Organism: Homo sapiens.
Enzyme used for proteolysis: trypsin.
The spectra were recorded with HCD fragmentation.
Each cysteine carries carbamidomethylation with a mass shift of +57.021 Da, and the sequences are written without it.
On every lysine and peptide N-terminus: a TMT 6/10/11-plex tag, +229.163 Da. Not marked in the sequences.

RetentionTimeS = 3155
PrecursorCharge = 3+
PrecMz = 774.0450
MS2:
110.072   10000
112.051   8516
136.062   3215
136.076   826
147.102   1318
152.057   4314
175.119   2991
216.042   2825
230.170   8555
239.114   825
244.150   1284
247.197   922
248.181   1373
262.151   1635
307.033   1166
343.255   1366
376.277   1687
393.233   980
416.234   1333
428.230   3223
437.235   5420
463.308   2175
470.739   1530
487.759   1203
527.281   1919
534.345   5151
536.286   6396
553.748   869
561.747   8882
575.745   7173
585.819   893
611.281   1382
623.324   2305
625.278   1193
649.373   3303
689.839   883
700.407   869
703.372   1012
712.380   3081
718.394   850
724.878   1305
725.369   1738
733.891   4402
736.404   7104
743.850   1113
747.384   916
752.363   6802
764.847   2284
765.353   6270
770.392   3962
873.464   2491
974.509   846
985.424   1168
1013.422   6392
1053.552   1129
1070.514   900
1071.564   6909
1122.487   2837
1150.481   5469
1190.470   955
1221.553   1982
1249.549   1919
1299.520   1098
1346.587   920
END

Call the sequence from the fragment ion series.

A neutral mass of 2319.113 Da follows from the precursor at m/z 774.0450 with charge 3+.

The y ladder begins at 19.018 (water plus a proton) and is read from the C-terminus:
y1 376.277: +357.259 = K(+229.16)
y2 463.308: +87.031 = S
y3 534.345: +71.037 = A
y4 649.373: +115.028 = D
y5 736.404: +87.031 = S
y6 873.464: +137.060 = H
y7 974.509: +101.045 = T
y8 1071.564: +97.055 = P
Mass difference, last y ion to MH+: 1248.56 = a gap, left open

b ladder as read from the N-terminus, with a proton (1.007) as the base:
b1 393.233: +392.226 = Y with the terminal +229.16
b3 623.324: +230.091 = a gap, perhaps E + T, or M + V
b4 770.392: +147.068 = F
b5 1013.422: +243.030 = Y(+79.97)
b6 1150.481: +137.059 = H
b7 1249.549: +99.068 = V

Together the steps give Y<gap 230.091>FY(+79.97)HVPTHSDASK, with each open stretch written as its mass.

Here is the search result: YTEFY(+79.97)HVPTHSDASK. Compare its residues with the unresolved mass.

230.091: TE, 230.090 by calculation
The peptide's calculated mass is 2319.098 Da.

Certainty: 0.99
Explained peaks: immonium H (110.07), cleaved tag (230.17), b6^2 (575.75), y5 (736.40), y8 (1071.56), y8^2 (536.29), b5 (1013.42), b6 (1150.48), y6^2 (437.24), y3 (534.35), b4 (770.39), y4 (649.37), y6-H2O^2 (428.23), a6 (1122.49), immonium Y(ph) (216.04), y6 (873.46), b3 (623.32), y2 (463.31), a7 (1221.55), y8-H2O^2 (527.28), b7 (1249.55), y1 (376.28), y7^2 (487.76), b7^2 (625.28), a5 (985.42), y8-H2O (1053.55), b1 (393.23), y9^2 (585.82), y5-H2O (718.39), y7 (974.51), immonium Y (136.08), internal TH (239.11)